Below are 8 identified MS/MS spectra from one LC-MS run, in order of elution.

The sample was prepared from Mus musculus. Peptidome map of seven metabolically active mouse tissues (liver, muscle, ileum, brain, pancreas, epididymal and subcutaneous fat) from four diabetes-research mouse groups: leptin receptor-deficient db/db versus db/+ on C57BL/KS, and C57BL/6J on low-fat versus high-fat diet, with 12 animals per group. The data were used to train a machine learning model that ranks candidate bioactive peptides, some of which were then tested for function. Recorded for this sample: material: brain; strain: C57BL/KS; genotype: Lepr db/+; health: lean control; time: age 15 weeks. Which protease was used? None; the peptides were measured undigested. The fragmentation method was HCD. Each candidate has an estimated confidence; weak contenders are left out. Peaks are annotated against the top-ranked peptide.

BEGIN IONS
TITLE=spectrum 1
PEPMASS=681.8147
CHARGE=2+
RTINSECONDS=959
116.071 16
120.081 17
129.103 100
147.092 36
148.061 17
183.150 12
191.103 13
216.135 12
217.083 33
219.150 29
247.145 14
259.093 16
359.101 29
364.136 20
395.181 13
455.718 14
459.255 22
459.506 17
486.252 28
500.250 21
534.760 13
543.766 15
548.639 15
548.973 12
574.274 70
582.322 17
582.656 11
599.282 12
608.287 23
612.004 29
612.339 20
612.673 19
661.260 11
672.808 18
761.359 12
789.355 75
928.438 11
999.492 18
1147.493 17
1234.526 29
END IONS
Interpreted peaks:
y(1)	148.061
y(3)	364.136
y(5)	574.274
y(10)	1147.493
y(11)	1234.526
b(2)	216.135
b(7)	789.355
b(7) 2+	395.181
b(9)	999.492
b(9) 2+	500.250
b(10) 2+	543.766
b(11) 2+	608.287
y(2)-H2O	259.093
b(10)-H2O 2+	534.760
b(11)-H2O 2+	599.282
a(7)	761.359
parent-H2O 2+	672.808
int. SE	217.083
First choice: KSSYEGHPLSEE
Chance of being right: 0.99
Formula: C58H87N15O23
Intensity explained: 47%
Bonds covered: 6 of 11

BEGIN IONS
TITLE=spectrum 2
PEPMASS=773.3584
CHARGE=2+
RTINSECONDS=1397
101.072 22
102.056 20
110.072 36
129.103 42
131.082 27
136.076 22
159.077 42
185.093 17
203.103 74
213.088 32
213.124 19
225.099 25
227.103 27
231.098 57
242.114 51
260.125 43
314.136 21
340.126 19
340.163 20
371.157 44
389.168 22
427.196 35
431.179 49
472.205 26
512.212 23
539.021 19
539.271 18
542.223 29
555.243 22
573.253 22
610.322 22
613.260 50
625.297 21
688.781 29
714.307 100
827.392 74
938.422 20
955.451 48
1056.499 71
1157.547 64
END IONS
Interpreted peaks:
y(2)	203.103
y(3)	340.163
y(4)	427.196
y(5)	542.223
y(6)	613.260
y(7)	714.307
y(8)	827.392
y(9)	955.451
y(10)	1056.499
y(11)	1157.547
b(2)	159.077
b(3)	260.125
b(4)	389.168
y(2)-H2O	185.093
y(9)-NH3	938.422
b(3)-H2O	242.114
b(4)-H2O	371.157
b(5)-H2O	472.205
b(6)-H2O	573.253
a(2)	131.082
int. TE-H2O	213.088
int. SH	225.099
int. TE	231.098
int. DSH	340.126
Imm-Q	101.072
Imm-E	102.056
Imm-H	110.072
First choice: SATETTQLTADSHPS
Chance of being right: 0.99
Formula: C62H100N18O28
Intensity explained: 77%
Bonds covered: 12 of 14

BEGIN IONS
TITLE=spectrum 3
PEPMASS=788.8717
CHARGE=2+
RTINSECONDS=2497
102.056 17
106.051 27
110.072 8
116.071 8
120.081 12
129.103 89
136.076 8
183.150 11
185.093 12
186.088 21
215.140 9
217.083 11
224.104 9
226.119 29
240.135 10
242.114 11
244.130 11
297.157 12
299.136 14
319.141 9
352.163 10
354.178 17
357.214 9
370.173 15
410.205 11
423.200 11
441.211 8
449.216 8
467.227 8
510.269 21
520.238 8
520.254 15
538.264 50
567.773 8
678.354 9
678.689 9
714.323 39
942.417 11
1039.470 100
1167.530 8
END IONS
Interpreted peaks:
y(7)	714.323
y(9)	942.417
y(10)	1039.470
y(10) 2+	520.238
y(12)	1167.530
b(2)	185.093
b(3)	242.114
b(5)	410.205
b(6)	467.227
b(7)	538.264
b(3)-H2O	224.104
b(6)-H2O	449.216
b(7)-H2O	520.254
a(7)	510.269
int. GPA	226.119
int. PAGA	297.157
Imm-H	110.072
Imm-Y	136.076
First choice: PSGPAGAPPMPGGPHSY
Chance of being right: 0.90
Formula: C70H101N19O21S
Intensity explained: 51%
Bonds covered: 7 of 16

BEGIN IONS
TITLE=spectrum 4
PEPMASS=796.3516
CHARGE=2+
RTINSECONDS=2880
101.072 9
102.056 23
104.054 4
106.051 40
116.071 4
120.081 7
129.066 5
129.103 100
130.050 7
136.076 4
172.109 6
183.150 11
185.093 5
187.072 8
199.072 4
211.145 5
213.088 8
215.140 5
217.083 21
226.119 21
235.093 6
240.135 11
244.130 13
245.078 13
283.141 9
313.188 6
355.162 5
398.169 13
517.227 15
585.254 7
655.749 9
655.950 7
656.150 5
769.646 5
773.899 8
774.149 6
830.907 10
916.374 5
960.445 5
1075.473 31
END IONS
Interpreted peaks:
y(2)	235.093
y(5)	517.227
b(2)	245.078
b(8)	960.445
b(9)	1075.473
y(1)-H2O	102.056
a(2)	217.083
int. PGQ	283.141
int. DPGQ	398.169
Imm-Q	101.072
Imm-F	120.081
First choice: DELPRSDFDPGQDT
Chance of being right: 0.90
Formula: C66H98N18O28
Intensity explained: 31%
Bonds covered: 4 of 13

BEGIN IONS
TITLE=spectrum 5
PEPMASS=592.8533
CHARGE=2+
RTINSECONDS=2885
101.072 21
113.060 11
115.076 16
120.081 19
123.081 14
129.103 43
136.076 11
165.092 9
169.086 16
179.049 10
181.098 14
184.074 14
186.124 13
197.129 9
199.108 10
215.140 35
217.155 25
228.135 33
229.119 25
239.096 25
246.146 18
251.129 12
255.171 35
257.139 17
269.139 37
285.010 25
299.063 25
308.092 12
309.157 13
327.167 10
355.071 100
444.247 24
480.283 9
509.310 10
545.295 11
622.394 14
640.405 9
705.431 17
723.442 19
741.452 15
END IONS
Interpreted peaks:
y(2)	246.146
y(4)	444.247
y(5)	545.295
b(6)	640.405
b(7)	741.452
y(2)-H2O	228.135
y(2)-NH3	229.119
b(5)-H2O	509.310
b(6)-H2O	622.394
b(7)-H2O	723.442
a(2)	215.140
int. PTQ-H2O	309.157
int. PTQ	327.167
Imm-Q	101.072
First choice: ELGKVLTPTQV
Chance of being right: 0.90
Formula: C53H93N13O17
Intensity explained: 32%
Bonds covered: 3 of 10

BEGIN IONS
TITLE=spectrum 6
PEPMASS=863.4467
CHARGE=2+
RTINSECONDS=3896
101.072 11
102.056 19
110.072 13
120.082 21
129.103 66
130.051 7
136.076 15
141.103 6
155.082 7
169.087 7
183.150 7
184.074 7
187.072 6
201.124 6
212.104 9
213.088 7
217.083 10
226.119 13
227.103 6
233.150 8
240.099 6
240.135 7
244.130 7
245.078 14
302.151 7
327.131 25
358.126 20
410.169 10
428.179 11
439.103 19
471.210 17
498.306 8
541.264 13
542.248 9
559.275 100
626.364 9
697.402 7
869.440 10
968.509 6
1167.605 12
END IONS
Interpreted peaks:
y(2)	233.150
y(6)	559.275
b(3)	358.126
b(4)	471.210
b(5)	542.248
b(8)	869.440
b(9)	968.509
b(11)	1167.605
y(6)-H2O	541.264
int. PGG	212.104
int. PGGD	327.131
int. PGGDT	428.179
Imm-Q	101.072
Imm-E	102.056
First choice: (ac)-ADEIAKAQVAQPGGDTI
Chance of being right: 0.90
Formula: C73H120N20O28
Intensity explained: 47%
Bonds covered: 7 of 16

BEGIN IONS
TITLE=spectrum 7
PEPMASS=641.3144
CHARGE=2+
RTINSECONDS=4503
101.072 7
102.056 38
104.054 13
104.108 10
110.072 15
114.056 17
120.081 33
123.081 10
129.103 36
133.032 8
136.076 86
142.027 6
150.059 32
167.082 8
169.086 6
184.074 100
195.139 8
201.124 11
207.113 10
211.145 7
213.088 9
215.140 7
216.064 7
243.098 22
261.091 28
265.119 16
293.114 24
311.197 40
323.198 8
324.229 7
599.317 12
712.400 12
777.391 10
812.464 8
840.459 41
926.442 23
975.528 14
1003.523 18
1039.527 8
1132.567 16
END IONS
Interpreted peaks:
y(1)	150.059
y(7)	926.442
y(8)	1039.527
b(1)	114.056
b(2)	243.098
b(5)	599.317
b(6)	712.400
b(7)	840.459
b(8)	1003.523
b(9)	1132.567
y(2)-H2O	261.091
a(7)	812.464
a(8)	975.528
int. IS	201.124
int. YE-CO	265.119
int. YE	293.114
Imm-Q	101.072
Imm-E	102.056
Imm-M	104.054
Imm-Y	136.076
First choice: (ac)-AEISRIQYEM
Chance of being right: 0.99
Formula: C55H88N14O19S
Intensity explained: 56%
Bonds covered: 8 of 9

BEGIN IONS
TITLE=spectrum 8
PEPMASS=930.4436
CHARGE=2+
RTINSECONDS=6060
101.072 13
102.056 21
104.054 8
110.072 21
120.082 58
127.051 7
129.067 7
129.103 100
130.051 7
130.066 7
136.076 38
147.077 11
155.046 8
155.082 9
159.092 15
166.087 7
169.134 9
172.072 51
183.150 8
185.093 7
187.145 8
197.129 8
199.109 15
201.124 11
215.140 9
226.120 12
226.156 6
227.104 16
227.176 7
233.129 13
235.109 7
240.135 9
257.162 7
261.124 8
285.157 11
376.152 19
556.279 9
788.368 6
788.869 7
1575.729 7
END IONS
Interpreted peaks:
y(1)	166.087
y(4)	556.279
y(13)	1575.729
y(13) 2+	788.368
b(2)	172.072
b(3)	285.157
b(2)-NH3	155.046
a(3)	257.162
int. PYD	376.152
Imm-E	102.056
Imm-F	120.082
Imm-Y	136.076
y(13) 2+ M+1	788.869
First choice: GNLPYDVTEDSIKDFF
Chance of being right: 0.90
Formula: C85H122N18O29
Intensity explained: 41%
Bonds covered: 4 of 15